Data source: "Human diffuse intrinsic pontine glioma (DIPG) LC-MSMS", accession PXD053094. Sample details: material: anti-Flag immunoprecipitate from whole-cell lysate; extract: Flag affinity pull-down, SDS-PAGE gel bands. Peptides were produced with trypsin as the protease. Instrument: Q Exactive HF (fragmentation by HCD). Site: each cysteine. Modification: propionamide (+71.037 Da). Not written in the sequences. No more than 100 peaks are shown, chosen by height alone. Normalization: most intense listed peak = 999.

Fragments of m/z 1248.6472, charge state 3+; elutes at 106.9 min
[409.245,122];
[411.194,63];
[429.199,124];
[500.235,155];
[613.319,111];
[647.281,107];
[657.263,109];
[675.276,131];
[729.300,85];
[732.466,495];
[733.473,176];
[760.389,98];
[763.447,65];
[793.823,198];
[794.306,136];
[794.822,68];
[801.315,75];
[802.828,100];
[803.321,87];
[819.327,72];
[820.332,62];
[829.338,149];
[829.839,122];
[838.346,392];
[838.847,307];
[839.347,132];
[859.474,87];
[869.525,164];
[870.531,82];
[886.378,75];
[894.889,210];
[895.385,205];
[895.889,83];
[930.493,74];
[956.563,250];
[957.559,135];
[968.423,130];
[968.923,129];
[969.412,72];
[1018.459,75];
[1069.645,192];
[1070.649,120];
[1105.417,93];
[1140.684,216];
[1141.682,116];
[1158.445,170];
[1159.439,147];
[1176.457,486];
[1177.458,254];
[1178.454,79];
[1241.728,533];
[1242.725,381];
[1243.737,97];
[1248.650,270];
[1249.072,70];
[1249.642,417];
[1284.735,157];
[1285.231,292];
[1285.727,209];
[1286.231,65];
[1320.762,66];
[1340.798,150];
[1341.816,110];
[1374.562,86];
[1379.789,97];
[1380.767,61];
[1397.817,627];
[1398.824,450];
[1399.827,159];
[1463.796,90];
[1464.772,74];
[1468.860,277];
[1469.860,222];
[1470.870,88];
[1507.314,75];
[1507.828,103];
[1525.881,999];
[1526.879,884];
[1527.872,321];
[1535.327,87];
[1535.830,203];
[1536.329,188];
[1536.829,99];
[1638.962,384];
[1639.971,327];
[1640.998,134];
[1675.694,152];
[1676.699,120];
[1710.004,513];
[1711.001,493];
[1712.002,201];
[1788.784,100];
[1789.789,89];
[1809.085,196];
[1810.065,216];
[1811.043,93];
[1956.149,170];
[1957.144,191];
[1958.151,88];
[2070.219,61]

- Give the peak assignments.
  409.245 [y3] | 732.466 [y6] | 869.525 [y7] | 956.563 [y8] | 1069.645 [y9] | 1140.684 [y10] | 1241.728 [y11] | 1340.798 [y12] | 1397.817 [y13] | 1468.860 [y14] | 1525.881 [y15] | 763.447 [y15(2+)] | 1638.962 [y16] | 1710.004 [y17] | 1809.085 [y18] | 1956.149 [y19] | 1284.735 [y25(2+)] | 1535.327 [y31(2+)] | 675.276 [b8] | 819.327 [b10] | 1105.417 [b13] | 1176.457 [b14] | 1374.562 [b16] | 1675.694 [b19] | 1788.784 [b20] | 1379.789 [y13-H2O] | 657.263 [b8-H2O] | 801.315 [b10-H2O] | 1158.445 [b14-H2O] | 647.281 [a8] | 429.199 [int. PTTE] | 500.235 [int. PTTEA] | 613.319 [int. PTTEAL] | 733.473 [y6 M+1] | 820.332 [b10 M+1] | 870.531 [y7 M+1] | 957.559 [y8 M+1] | 1070.649 [y9 M+1] | 1141.682 [y10 M+1] | 1159.439 [b14-H2O M+1] | 1177.458 [b14 M+1] | 1178.454 [b14 M+2] | 1242.725 [y11 M+1] | 1243.737 [y11 M+2] | 1285.231 [y25(2+) M+1] | 1285.727 [y25(2+) M+2] | 1286.231 [y25(2+) M+3] | 1398.824 [y13 M+1] | 1399.827 [y13 M+2] | 1469.860 [y14 M+1] | 1470.870 [y14 M+2] | 1526.879 [y15 M+1] | 1527.872 [y15 M+2] | 1535.830 [y31(2+) M+1] | 1536.329 [y31(2+) M+2] | 1536.829 [y31(2+) M+3] | 1639.971 [y16 M+1] | 1676.699 [b19 M+1] | 1711.001 [y17 M+1] | 1712.002 [y17 M+2] | 1789.789 [b20 M+1] | 1957.144 [y19 M+1] | 1958.151 [y19 M+2]

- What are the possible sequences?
    MDGGSGGLGSGDNAPTTEALFVALGAGVTALSHPLLYVK: 99%

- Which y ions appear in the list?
  y3, y6, y7, y8, y9, y10, y11, y12, y13, y14, y15, y16, y17, y18, y19, y25 and y31.

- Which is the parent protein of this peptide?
  Mitochondrial carrier homolog 1 (MTCH1, Q9NZJ7), residues 65 to 103.